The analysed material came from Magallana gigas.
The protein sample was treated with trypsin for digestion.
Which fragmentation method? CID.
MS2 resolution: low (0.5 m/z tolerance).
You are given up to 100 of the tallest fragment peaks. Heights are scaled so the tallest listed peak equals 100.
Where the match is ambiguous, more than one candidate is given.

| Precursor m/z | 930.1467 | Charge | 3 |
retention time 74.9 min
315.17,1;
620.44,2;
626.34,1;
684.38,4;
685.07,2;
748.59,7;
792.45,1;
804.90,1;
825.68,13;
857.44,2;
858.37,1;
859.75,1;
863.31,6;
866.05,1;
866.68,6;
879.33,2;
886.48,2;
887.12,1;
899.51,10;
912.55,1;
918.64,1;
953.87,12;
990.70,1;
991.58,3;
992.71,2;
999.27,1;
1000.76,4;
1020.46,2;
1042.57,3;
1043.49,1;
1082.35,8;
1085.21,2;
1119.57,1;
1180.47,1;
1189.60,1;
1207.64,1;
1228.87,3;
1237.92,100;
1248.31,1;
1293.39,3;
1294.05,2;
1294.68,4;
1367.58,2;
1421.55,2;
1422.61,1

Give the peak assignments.
- y5, 620.44
- y8 +SGD, 879.33
- y9 +Y, 1042.57
- y12 +PDI, 1367.58
- y12^2+, 684.38
- y13^2+ +K, 748.59
- y17^2+, 1000.76
- y18^2+ +Y, 1082.35
- y21^2+ +PTL, 1237.92
- y21^3+, 825.68
- y22^3+ +I, 863.31
- b11, 1293.39
- b12 +K, 1421.55
- b19^2+, 1085.21
- y17-H2O^2+, 991.58
- y9 13C, 1043.49
- b12 13C, 1422.61

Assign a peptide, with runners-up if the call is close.
SNIPTLYDIYLKPDIYSGDPTQFK, 99%